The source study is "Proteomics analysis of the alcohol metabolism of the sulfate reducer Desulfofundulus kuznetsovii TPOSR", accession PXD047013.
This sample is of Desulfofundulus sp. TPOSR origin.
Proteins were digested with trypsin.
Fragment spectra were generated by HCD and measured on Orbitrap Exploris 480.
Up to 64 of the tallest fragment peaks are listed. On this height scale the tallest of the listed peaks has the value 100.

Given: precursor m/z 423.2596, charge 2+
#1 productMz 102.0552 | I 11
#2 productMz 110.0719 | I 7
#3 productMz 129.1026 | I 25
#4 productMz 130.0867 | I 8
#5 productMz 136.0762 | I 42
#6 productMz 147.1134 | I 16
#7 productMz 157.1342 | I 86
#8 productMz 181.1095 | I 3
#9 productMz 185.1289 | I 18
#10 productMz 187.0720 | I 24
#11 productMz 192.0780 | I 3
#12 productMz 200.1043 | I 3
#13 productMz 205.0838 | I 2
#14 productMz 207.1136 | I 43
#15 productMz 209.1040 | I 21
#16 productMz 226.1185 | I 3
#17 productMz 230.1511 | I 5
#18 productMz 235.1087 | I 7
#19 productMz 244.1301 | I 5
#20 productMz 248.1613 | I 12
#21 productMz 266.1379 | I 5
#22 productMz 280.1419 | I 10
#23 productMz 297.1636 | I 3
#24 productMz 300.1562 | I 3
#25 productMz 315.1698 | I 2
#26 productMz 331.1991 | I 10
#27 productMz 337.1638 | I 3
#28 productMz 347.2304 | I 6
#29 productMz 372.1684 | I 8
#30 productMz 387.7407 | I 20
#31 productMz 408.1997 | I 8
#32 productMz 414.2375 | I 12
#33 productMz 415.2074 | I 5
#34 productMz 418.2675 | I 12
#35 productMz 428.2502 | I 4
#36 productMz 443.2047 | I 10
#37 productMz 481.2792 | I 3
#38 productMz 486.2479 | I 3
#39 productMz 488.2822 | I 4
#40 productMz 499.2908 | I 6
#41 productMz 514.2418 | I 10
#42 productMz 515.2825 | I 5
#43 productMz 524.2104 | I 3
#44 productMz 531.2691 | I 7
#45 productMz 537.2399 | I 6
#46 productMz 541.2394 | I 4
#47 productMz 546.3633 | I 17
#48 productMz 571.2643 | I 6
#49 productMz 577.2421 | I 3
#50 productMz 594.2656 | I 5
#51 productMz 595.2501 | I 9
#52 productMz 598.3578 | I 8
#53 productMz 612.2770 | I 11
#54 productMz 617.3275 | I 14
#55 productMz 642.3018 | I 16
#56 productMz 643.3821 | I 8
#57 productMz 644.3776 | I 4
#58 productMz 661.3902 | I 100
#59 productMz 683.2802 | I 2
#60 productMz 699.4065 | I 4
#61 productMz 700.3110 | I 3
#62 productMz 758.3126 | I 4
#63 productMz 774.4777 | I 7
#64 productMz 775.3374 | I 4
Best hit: AIDKAVTK
Posterior probability: 0.99
Alternatives: none in contention
Modified residues: none; Chemical formula: C37H68N10O12; Error: +3.3 ppm; Explained intensity: 54%; Bond coverage: 7 of 7; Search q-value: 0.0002; Observed mass: 844.505 Da
Ion assignments:
#1 productMz 102.0552 | I 11 | annotation unassigned
#2 productMz 110.0719 | I 7 | annotation unassigned
#3 productMz 129.1026 | I 25 | annotation y1-H2O
#4 productMz 130.0867 | I 8 | annotation y1-NH3
#5 productMz 136.0762 | I 42 | annotation unassigned
#6 productMz 147.1134 | I 16 | annotation y1
#7 productMz 157.1342 | I 86 | annotation a2
#8 productMz 181.1095 | I 3 | annotation unassigned
#9 productMz 185.1289 | I 18 | annotation b2
#10 productMz 187.0720 | I 24 | annotation unassigned
#11 productMz 192.0780 | I 3 | annotation unassigned
#12 productMz 200.1043 | I 3 | annotation unassigned
#13 productMz 205.0838 | I 2 | annotation unassigned
#14 productMz 207.1136 | I 43 | annotation unassigned
#15 productMz 209.1040 | I 21 | annotation unassigned
#16 productMz 226.1185 | I 3 | annotation unassigned
#17 productMz 230.1511 | I 5 | annotation y2-H2O
#18 productMz 235.1087 | I 7 | annotation unassigned
#19 productMz 244.1301 | I 5 | annotation int. DK
#20 productMz 248.1613 | I 12 | annotation y2
#21 productMz 266.1379 | I 5 | annotation unassigned
#22 productMz 280.1419 | I 10 | annotation unassigned
#23 productMz 297.1636 | I 3 | annotation unassigned
#24 productMz 300.1562 | I 3 | annotation b3
#25 productMz 315.1698 | I 2 | annotation int. DKA
#26 productMz 331.1991 | I 10 | annotation y6++
#27 productMz 337.1638 | I 3 | annotation unassigned
#28 productMz 347.2304 | I 6 | annotation y3
#29 productMz 372.1684 | I 8 | annotation unassigned
#30 productMz 387.7407 | I 20 | annotation y7++
#31 productMz 408.1997 | I 8 | annotation unassigned
#32 productMz 414.2375 | I 12 | annotation int. DKAV
#33 productMz 415.2074 | I 5 | annotation unassigned
#34 productMz 418.2675 | I 12 | annotation y4
#35 productMz 428.2502 | I 4 | annotation b4
#36 productMz 443.2047 | I 10 | annotation unassigned
#37 productMz 481.2792 | I 3 | annotation b5-H2O
#38 productMz 486.2479 | I 3 | annotation unassigned
#39 productMz 488.2822 | I 4 | annotation unassigned
#40 productMz 499.2908 | I 6 | annotation b5
#41 productMz 514.2418 | I 10 | annotation unassigned
#42 productMz 515.2825 | I 5 | annotation unassigned
#43 productMz 524.2104 | I 3 | annotation unassigned
#44 productMz 531.2691 | I 7 | annotation unassigned
#45 productMz 537.2399 | I 6 | annotation unassigned
#46 productMz 541.2394 | I 4 | annotation unassigned
#47 productMz 546.3633 | I 17 | annotation y5
#48 productMz 571.2643 | I 6 | annotation unassigned
#49 productMz 577.2421 | I 3 | annotation unassigned
#50 productMz 594.2656 | I 5 | annotation unassigned
#51 productMz 595.2501 | I 9 | annotation unassigned
#52 productMz 598.3578 | I 8 | annotation b6
#53 productMz 612.2770 | I 11 | annotation unassigned
#54 productMz 617.3275 | I 14 | annotation unassigned
#55 productMz 642.3018 | I 16 | annotation unassigned
#56 productMz 643.3821 | I 8 | annotation y6-H2O
#57 productMz 644.3776 | I 4 | annotation unassigned
#58 productMz 661.3902 | I 100 | annotation y6
#59 productMz 683.2802 | I 2 | annotation unassigned
#60 productMz 699.4065 | I 4 | annotation b7
#61 productMz 700.3110 | I 3 | annotation unassigned
#62 productMz 758.3126 | I 4 | annotation unassigned
#63 productMz 774.4777 | I 7 | annotation y7
#64 productMz 775.3374 | I 4 | annotation unassigned